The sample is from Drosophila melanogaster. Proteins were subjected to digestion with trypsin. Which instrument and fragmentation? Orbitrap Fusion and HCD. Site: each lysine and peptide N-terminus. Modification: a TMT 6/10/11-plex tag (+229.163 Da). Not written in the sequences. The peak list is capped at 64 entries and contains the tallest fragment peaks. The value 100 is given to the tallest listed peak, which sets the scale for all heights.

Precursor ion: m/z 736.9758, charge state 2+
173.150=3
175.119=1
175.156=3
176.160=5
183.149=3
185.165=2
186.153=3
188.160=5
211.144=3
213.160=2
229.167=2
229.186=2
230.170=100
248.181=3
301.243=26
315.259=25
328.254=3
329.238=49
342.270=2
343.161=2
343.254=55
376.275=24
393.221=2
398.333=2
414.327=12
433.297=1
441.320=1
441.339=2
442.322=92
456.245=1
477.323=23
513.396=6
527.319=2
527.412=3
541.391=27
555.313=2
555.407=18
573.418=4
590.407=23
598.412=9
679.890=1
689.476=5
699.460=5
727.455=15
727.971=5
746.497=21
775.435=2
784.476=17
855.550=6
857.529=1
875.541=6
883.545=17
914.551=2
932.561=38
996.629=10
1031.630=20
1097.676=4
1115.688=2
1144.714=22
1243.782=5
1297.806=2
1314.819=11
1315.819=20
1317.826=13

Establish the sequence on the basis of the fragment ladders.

The precursor, m/z 736.9758 with charge state 2+, has neutral mass 1471.937 Da.

Series: y; read from: C-terminus; start: water plus a proton (19.018):
y1 376.275: +357.257 = K(+229.16)
y2 477.323: +101.048 = T
y3 590.407: +113.084 = L/I
y4 689.476: +99.069 = V
y5 746.497: +57.021 = G
y6 875.541: +129.044 = E
y7 932.561: +57.020 = G
y8 1031.630: +99.069 = V
y9 1144.714: +113.084 = L/I
What is left from the last y ion to MH+: 328.23 = V with the terminal +229.16

Reading from the N-terminal end, the b series starts at a proton (1.007):
b1 329.238: +328.231 = V with the terminal +229.16
b2 442.322: +113.084 = L/I
b3 541.391: +99.069 = V
b4 598.412: +57.021 = G
b5 727.455: +129.043 = E
b6 784.476: +57.021 = G
b7 883.545: +99.069 = V
b8 996.629: +113.084 = L/I
b9 1097.676: +101.047 = T
Between the last b ion and the whole peptide (MH+ - H2O): 357.26 = K(+229.16)

For the matched peptide, VLVGEGVLTK, the calculated mass is 1471.938 Da. These steps cannot tell L from I.

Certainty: high, 99%
Ions assigned:
mz,ion
185.165,int LV-CO
213.160,int LV
230.170,cleaved tag
301.243,a1
329.238,b1
343.161,int VGEG
376.275,y1
414.327,a2
442.322,b2
477.323,y2
513.396,a3
541.391,b3
590.407,y3
598.412,b4
689.476,y4
699.460,a5
727.455,b5
727.971,prec-H2O 2+
746.497,y5
784.476,b6
855.550,a7
857.529,y6-H2O
875.541,y6
883.545,b7
914.551,y7-H2O
932.561,y7
996.629,b8
1031.630,y8
1097.676,b9
1144.714,y9